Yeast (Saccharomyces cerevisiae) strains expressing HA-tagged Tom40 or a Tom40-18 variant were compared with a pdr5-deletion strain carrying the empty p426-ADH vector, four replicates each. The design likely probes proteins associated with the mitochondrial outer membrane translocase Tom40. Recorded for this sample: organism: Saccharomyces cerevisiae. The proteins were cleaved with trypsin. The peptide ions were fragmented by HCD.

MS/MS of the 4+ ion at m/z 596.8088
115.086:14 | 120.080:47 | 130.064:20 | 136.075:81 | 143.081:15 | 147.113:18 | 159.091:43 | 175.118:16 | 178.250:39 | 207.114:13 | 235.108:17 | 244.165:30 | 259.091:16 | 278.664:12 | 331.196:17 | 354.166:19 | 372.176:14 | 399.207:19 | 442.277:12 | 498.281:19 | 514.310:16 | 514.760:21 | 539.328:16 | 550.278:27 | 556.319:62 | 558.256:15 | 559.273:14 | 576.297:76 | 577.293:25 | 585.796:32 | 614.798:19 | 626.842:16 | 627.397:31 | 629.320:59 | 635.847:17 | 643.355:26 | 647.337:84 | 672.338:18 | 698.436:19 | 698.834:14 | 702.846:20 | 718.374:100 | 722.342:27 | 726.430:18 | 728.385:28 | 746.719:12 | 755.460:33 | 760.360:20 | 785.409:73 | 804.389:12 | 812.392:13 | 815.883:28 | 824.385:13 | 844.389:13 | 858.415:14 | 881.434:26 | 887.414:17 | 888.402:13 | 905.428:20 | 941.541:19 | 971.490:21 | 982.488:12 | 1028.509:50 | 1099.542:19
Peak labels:
120.080  imm. F
159.091  imm. W
175.118  y1
278.664  y5²⁺
514.310  b4
556.319  y5
614.798  y11²⁺
627.397  b5
698.436  b6
722.342  y13²⁺
726.430  y7
755.460  b7
858.415  b15²⁺
941.541  b8
Leading candidate: IRPFLAGWTNMSHM[Oxidation]GLPQGVR
Certainty: 70%
Close rivals: IRPFLAGWTNM[Oxidation]SHMGLPQGVR - 30%
Likely co-fragmented peptide: EEIFGLDTYAAGSTSPK (3+), giving y1 147.113, y2 244.165, b2 259.091, y3 331.196, b3 372.176, y6 576.297, y7 647.337, y8 718.374, y9 881.434, b8 905.428, y10 982.488